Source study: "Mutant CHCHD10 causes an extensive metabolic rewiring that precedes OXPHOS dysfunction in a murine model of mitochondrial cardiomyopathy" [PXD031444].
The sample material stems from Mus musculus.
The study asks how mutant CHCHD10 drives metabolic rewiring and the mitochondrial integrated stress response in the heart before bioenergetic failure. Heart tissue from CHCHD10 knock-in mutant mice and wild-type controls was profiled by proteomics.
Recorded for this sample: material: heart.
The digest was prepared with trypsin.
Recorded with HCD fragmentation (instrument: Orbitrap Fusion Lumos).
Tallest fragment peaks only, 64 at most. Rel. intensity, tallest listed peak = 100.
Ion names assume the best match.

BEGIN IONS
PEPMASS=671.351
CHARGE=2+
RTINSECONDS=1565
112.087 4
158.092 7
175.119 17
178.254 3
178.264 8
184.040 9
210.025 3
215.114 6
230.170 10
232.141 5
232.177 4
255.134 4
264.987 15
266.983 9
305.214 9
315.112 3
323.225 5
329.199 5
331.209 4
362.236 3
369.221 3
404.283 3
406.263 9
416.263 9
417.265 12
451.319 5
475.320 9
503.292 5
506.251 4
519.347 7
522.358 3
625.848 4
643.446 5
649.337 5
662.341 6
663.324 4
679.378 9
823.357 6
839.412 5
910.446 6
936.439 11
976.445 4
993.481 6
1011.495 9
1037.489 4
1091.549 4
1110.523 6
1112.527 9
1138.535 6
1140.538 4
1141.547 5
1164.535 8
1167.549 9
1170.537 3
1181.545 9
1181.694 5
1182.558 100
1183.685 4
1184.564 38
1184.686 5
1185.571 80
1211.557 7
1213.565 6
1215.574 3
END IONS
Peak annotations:
175.119 → y1
232.141 → y2
331.209 → y3
503.292 → y5
663.324 → y6
823.357 → y7
936.439 → y8
406.263 → b1
519.347 → b2
679.378 → b3
839.412 → b4
910.446 → b5
1011.495 → b6
158.092 → y1-NH3
215.114 → y2-NH3
993.481 → b6-H2O
662.341 → prec-H2O^2+
112.087 → immonium R-NH3
305.214 → intact tag
First choice: [TMTpro]-TLC[Carbamidomethyl]C[Carbamidomethyl]ATVGR (firm)
Mods: a TMTpro tag on the N-terminus, carbamidomethylation on C3 and carbamidomethylation on C4; Formula: C48[13C]7H97N15[15N]2O17S2; Calculated mass: 1340.6865 Da; Cleavages seen: 8 of 8; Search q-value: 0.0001; Protein match: Fibrillin-1 (Fbn1, Q61554); Residues: 207-215; Species: Mus musculus; Precursor neutral mass: 1340.687 Da; Order not shown by the fragments: none